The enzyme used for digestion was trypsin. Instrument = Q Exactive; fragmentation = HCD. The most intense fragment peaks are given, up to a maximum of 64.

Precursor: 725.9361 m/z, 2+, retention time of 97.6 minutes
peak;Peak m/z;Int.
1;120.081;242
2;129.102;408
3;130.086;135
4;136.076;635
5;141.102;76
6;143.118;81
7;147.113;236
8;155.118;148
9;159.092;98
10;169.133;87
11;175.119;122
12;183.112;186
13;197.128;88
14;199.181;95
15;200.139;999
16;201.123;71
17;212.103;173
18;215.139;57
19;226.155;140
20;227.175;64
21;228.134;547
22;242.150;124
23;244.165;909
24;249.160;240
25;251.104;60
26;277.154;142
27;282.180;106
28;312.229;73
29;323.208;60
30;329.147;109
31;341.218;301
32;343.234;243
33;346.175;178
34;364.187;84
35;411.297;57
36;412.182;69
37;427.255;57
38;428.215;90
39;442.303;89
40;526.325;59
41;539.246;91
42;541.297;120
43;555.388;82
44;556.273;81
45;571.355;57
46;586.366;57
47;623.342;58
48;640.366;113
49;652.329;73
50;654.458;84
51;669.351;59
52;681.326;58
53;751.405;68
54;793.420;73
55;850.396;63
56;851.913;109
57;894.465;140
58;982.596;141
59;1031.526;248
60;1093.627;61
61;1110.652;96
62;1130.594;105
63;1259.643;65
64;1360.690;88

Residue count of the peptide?
13 amino acid residues.

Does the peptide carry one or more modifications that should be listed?
No, none.

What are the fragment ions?
- 200.14: a2
- 244.17: y2
- 228.13: b2
- 129.10: y1-H2O
- 341.22: b3
- 343.23: y3
- 147.11: y1
- 982.60: y9
- 226.16: y2-H2O
- 130.09: y1-NH3
- 242.15: int LQ
- 329.15: int NDV
- 1110.65: y10
- 199.18: int LL-CO
- 428.22: int NDVV
- 442.30: y4
- 197.13: int VP
- 169.13: int VP-CO
- 654.46: y6
- 555.39: y5
- 312.23: int VVL
- 227.18: int LL
- 1093.63: y10-NH3
- 323.21: b3-H2O
- 681.33: b6-NH3
- 427.26: int DVVL
- 411.30: int VVLV

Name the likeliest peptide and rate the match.
* NLLQNDVVLVVPK	near certain, 99%

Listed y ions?
y1, y2, y3, y4, y5, y6, y9 and y10.

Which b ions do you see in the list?
b2 and b3.